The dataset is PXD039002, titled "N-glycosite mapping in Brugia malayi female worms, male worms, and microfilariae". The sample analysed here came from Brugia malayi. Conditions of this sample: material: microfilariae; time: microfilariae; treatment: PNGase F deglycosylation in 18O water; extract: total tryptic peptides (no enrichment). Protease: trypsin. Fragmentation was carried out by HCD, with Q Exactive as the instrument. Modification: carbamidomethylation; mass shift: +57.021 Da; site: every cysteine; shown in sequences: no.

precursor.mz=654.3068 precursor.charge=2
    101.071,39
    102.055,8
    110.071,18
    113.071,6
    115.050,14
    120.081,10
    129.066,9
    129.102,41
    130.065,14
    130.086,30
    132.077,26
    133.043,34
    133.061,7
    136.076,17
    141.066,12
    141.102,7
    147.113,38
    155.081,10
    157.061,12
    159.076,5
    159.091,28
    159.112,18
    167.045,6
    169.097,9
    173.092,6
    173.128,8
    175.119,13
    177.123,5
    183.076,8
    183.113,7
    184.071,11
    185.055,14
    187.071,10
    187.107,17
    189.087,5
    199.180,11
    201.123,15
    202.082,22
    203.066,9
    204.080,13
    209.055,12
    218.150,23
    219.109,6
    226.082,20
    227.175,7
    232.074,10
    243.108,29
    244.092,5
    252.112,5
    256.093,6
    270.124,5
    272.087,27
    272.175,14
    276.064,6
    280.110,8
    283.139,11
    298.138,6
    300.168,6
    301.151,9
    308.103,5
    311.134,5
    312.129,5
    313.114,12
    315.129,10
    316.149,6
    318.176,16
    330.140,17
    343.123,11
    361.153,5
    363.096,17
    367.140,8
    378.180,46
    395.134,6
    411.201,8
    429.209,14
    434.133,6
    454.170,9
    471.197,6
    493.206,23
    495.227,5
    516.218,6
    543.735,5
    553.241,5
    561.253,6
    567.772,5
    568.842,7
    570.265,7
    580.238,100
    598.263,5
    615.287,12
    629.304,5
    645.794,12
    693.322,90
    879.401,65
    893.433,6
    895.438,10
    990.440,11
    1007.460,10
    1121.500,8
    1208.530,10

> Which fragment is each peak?
y1 (147.11), y2 (218.15), y3 (378.18), y4 (493.21), y5 (580.24), y6 (693.32), y7 (879.40), y8 (1007.46), y9 (1121.50), y9²⁺ (561.25), y10 (1208.53), b2 (187.11), b3 (301.15), b4 (429.21), b5 (615.29), y1-H2O (129.10), y1-NH3 (130.09), y2-NH3 (201.12), y3-NH3 (361.15), y8-NH3 (990.44), y8-H2O²⁺ (495.23), b2-H2O (169.10), b3-H2O (283.14), b4-H2O (411.20), b5-NH3 (598.26), a2 (159.11), precursor-NH3²⁺ (645.79), int(SN-H2O) (184.07), int(SD-H2O) (185.06), int(SN) (202.08), int(SD) (203.07), int(CA-CO) (204.08), int(CA) (232.07), int(NQ) (243.11), int(WI-CO) (272.18), int(DC) (276.06), int(ISD-H2O) (298.14), int(WI) (300.17), int(SNQ-H2O) (312.13), int(ISD) (316.15), int(SNQ) (330.14), int(SDC) (363.10), int(SDCA) (434.13), int(SNQW) (516.22), Imm-Q (101.07), Imm-C(cam) (133.04), Imm-W (159.09)

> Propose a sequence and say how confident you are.
VSNQWISDCAK, 99%